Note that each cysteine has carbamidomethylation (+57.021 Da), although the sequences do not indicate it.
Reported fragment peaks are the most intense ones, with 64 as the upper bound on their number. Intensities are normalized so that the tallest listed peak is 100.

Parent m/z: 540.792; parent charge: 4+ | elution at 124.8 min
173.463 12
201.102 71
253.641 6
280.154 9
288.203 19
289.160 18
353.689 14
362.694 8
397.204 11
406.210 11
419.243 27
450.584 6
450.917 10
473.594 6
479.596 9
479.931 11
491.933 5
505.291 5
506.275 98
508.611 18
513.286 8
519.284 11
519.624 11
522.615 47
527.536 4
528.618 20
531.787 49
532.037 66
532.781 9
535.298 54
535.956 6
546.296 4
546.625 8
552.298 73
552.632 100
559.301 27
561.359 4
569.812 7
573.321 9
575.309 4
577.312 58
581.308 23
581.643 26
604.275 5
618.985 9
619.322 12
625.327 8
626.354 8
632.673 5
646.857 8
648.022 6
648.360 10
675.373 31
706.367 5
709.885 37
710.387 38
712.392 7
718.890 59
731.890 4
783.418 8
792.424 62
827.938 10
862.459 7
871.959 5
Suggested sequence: AELRLESPKPVESFASMLR
Probability: 0.90
Mods: none
Molecular formula: C95H158N26O29S
Theoretical neutral mass: 2159.1409 Da
Bonds covered: 7 of 18
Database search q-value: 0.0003
From protein: Small ribosomal subunit protein bS1m (Mrps28, Q9CY16)
Location: 66-84
Protein's organism: Mus musculus
Precursor neutral mass: 2159.139 Da
Fragment assignments:
552.63,b15+++ M+1
506.28,y4
552.30,b15+++
792.42,b14++
718.89,b13++
577.31,y5
710.39,b13-H2O++ M+1
709.89,b13-H2O++
675.37,b12++
559.30,y5-H2O
419.24,y3
581.64,b16+++ M+1
581.31,b16+++
528.62,b14+++
288.20,y2
289.16,y5++
353.69,y6-H2O++
406.21,y7++
397.20,y7-H2O++
479.93,b13+++ M+1
827.94,b15++
280.15,y5-H2O++
479.60,b13+++
362.69,y6++
783.42,b14-H2O++
862.46,b16-H2O++
712.39,b6
253.64,y4++
450.58,b12+++
706.37,y6-H2O

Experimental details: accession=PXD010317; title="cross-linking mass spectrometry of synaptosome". organism=Mus musculus. Sample conditions: run type: fraction series; strain: C57BL/6; material: hippocampus; extract: synaptosome fraction; treatment: DSSO cross-linking; fraction: SCX fraction 18. Cleaved with trypsin. Fragmentation: CID; instrument: LTQ Orbitrap Elite.